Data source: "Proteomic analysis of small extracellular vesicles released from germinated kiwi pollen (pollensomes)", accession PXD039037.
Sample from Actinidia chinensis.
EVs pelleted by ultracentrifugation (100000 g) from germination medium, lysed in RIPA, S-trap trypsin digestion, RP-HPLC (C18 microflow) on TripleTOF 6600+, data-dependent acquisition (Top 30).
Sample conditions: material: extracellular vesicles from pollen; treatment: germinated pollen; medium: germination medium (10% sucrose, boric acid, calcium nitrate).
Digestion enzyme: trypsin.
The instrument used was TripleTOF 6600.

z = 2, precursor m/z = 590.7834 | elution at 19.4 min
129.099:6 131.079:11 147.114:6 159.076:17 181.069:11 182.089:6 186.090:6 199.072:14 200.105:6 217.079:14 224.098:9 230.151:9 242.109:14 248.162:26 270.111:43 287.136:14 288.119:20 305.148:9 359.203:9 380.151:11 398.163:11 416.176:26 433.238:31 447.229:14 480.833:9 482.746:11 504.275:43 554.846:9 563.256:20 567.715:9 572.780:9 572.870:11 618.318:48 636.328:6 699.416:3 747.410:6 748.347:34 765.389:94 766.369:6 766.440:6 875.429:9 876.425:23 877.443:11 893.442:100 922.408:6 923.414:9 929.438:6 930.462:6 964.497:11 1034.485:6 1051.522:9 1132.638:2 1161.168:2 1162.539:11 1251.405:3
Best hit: (ac)-SSAQFNAGQTK [99%]
Mods: acetylation on the N-terminus
Intensity explained: 71%
Species: Actinidia chinensis
Neutral mass: 1179.552 Da
Residues the ladder does not order: G8-Q9
Peak assignments:
147.114  y(1)
159.076  internal SA
199.072  b(2)-18
200.105  internal AQ
217.079  b(2)
230.151  y(2)-18
248.162  y(2)
270.111  b(3)-18
287.136  internal SAQ
288.119  b(3)
398.163  b(4)-18
416.176  b(4)
433.238  y(4)
447.229  y(8)^2
482.746  y(9)^2
504.275  y(5)
563.256  b(5)
618.318  y(6)
765.389  y(7)
875.429  y(8)-18
876.425  y(8)-17
893.442  y(8)
964.497  y(9)
1034.485  y(10)-17
1051.522  y(10)